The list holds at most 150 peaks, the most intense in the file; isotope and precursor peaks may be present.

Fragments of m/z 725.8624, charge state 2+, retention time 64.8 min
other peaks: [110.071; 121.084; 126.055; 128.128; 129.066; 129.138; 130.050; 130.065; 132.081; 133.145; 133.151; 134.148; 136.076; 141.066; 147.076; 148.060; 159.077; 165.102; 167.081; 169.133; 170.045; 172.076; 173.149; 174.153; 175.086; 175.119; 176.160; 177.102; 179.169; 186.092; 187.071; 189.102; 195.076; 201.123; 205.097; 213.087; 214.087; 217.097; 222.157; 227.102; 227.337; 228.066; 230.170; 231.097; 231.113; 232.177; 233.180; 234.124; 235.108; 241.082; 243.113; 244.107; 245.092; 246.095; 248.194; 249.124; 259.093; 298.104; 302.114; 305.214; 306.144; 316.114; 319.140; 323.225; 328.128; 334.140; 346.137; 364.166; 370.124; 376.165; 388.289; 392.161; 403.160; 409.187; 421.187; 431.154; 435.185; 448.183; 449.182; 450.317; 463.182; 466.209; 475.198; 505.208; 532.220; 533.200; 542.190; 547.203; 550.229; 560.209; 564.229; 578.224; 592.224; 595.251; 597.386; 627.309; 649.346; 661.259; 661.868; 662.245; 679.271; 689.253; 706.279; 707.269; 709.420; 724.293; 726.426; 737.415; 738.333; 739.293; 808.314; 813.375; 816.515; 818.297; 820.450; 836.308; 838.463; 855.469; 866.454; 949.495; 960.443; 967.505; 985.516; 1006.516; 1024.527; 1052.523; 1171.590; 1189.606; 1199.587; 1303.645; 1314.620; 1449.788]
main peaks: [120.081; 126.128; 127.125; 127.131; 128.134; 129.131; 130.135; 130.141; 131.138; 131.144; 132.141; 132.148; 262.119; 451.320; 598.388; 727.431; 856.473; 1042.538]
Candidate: FNFGEEEFK(tmtpro), 99%
Mods: a TMTpro tag on K9
Calculated monoisotopic mass: 1449.7101 Da
Bond coverage: 7 of 8
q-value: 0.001
Protein match: ATP-dependent RNA helicase DDX1 (Ddx1, Q641Y8)
Protein's organism: Rattus norvegicus
Measured neutral mass: 1449.710 Da
Order taken from the database: none
Fragment matches: immonium F 120.081 | y2 598.388 | b2 262.119 | y1 451.320 | y4 856.473 | reporter ion 127.131 | reporter ion 131.138 | y6 1042.538 | reporter ion 129.131 | reporter ion 126.128 | reporter ion 132.148 | reporter ion 128.134 | reporter ion 127.125 | reporter ion 130.141 | reporter ion 132.141 | reporter ion 131.144 | reporter ion 130.135 | reporter ion 134.148 | a2 234.124 | reporter ion 129.138 | reporter ion 128.128 | b2-NH3 245.092 | int(FG) 205.097 | int(FGE) 334.140 | reporter ion 133.145 | reporter ion 133.151 | y3-H2O 709.420 | int(GE) 187.071 | y4-H2O 838.463 | y5 985.516 | int(EE) 259.093 | whole tag 305.214 | y7 1189.606 | int(EE-H2O) 241.082 | b3-NH3 392.161 | b4-NH3 449.182 | int(GEE) 316.114 | y6-H2O 1024.527 | b3 409.187 | int(FGEE) 463.182 | int(NFG) 319.140 | y5-H2O 967.505 | int(FG-CO) 177.102 | int(NFGE) 448.183 | int(GE-CO) 159.077 | int(EE-CO) 231.097 | int(GEE-H2O) 298.104 | b5-NH3 578.224 | immonium F isotope 121.084 | b4 466.209 | b6-NH3 707.269 | b5 595.251 | y7-H2O 1171.590 | b7-NH3 836.308 | b6-H2O 706.279 | b2-NH3 isotope 246.095 | b2-H2O 244.107 | y8 1303.645

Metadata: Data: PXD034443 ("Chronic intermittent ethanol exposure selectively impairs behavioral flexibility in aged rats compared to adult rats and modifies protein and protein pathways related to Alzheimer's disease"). Organism: Rattus norvegicus. Protein digestion was performed with trypsin. Acquisition instrument: Q Exactive HF.